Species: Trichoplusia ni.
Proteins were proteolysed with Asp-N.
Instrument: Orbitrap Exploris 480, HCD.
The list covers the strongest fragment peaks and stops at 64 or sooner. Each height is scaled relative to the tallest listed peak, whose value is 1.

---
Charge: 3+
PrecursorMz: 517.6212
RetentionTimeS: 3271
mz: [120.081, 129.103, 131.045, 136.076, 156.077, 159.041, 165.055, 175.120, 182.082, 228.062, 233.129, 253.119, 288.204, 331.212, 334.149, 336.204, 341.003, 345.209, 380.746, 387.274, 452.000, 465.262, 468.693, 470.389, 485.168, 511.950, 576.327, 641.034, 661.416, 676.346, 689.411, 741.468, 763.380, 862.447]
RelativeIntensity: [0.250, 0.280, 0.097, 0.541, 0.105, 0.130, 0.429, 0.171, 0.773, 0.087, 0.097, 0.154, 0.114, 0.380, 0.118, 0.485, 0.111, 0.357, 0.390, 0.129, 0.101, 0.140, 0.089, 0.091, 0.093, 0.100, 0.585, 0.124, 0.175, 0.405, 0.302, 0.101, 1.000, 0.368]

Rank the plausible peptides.
SRFGKIVSC(+57.02)EVIR
How sure: 99%

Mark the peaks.
imm F: 120.08
y(1): 175.12
y(2): 288.20
b(6)-H2O²⁺: 336.20
b(6)²⁺: 345.21
y(3): 387.27
precursor-NH3³⁺: 511.95
b(5): 576.33
a(6): 661.42
y(5): 676.35
b(6): 689.41
y(6): 763.38
y(7): 862.45

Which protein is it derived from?
peptidylprolyl isomerase (LOC113505569, A0A7E5WVG0), residues 261 to 273.